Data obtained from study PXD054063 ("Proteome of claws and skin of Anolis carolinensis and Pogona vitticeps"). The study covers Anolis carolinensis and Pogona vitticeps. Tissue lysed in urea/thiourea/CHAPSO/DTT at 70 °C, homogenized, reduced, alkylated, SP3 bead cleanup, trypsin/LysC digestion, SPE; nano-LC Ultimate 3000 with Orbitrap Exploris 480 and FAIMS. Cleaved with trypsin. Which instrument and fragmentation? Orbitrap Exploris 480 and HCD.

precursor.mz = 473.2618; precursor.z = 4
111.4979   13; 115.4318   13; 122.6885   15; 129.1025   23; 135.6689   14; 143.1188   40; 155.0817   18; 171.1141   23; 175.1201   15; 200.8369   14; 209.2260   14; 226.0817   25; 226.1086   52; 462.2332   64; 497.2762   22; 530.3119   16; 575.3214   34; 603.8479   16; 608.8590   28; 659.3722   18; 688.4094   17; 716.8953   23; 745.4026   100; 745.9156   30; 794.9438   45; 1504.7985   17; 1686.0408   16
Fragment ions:
y1	175.12
y4	462.23
y5	575.32
y6	688.41
y9++	530.31
y10++	603.85
y12++	716.90
y13++	745.40
y13+++	497.28
y14++	794.94
y11-H2O++	659.37
internal-GI-CO	143.12
internal-GP	155.08
internal-GI	171.11
Best hit: MGIVGPEFKDKLLSAER
Reliability: confident, 99%
Molecular formula: C84H140N22O25S
Residues the ladder does not order: M1-I3, P6-E7, K9-K11, S14-E16